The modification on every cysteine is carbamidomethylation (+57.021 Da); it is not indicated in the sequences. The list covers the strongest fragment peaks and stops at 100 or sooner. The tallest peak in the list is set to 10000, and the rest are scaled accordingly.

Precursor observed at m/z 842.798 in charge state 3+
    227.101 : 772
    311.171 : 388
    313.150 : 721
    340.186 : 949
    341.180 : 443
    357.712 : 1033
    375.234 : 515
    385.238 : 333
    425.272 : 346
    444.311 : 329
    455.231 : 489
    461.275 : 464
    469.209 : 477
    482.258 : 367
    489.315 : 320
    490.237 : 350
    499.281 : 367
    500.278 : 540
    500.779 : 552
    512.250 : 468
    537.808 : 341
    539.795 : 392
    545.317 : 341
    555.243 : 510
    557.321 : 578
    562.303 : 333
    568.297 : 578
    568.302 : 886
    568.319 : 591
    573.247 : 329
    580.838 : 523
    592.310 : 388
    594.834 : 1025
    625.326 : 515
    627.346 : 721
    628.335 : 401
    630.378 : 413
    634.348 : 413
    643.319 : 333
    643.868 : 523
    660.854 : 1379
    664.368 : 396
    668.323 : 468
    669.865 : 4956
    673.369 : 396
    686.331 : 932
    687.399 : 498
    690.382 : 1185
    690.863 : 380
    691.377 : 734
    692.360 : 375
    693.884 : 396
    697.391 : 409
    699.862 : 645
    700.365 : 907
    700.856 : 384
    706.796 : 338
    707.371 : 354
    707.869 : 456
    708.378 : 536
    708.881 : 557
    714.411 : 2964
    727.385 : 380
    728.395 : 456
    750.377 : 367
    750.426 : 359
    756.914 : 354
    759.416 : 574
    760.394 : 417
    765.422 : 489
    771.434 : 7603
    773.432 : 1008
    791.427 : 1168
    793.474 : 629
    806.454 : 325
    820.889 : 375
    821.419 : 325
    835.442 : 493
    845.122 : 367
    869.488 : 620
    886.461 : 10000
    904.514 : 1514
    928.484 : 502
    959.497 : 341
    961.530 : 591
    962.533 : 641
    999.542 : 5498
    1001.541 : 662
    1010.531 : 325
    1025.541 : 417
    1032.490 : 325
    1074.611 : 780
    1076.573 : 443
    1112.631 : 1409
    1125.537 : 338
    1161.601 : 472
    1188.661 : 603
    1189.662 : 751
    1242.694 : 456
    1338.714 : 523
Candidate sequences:
- VLFTTQTLGLNPEILDGPEIISR 99%
Chemical formula: C114H188N28O36
Intensity explained: 57%
Bonds covered: 13 of 22
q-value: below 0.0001
Neutral mass: 2525.372 Da
Residues whose order the peaks leave open: V1-T4, T5-Q6, P12-E13, P18-I20, I21-R23
Labelled peaks: int PE 227.101 | int PEI 340.186 | y6++ 357.712 | y3+ 375.234 | b4+ 461.275 | y9++ 500.278 | y9++ isotope 500.779 | int PEILD 568.297 | y12-H2O++ 660.854 | y12++ 669.865 | b6+ 690.382 | y6-NH3+ 697.391 | y6+ 714.411 | y7+ 771.434 | b7+ 791.427 | y8+ 886.461 | b8+ 904.514 | b9+ 961.530 | b9+ isotope 962.533 | y9+ 999.542 | b10+ 1074.611 | y10+ 1112.631 | b11+ 1188.661 | b11+ isotope 1189.662 | y12+ 1338.714
Apparently also in the isolation window: NTIDELLQEGELLAK, 2+, precursor 843.45. Ions: b5+ 573.247 | y6+ 630.378 | b6+ 686.331 | y11+ 1242.694

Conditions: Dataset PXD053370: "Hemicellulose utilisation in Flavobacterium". Organism: Flavobacterium sp. F52. Recorded for this sample: strain: DSM2064 (UW101); material: whole cells; medium: minimal A medium with glucose. Proteolysis: trypsin. Data were collected on Orbitrap Fusion.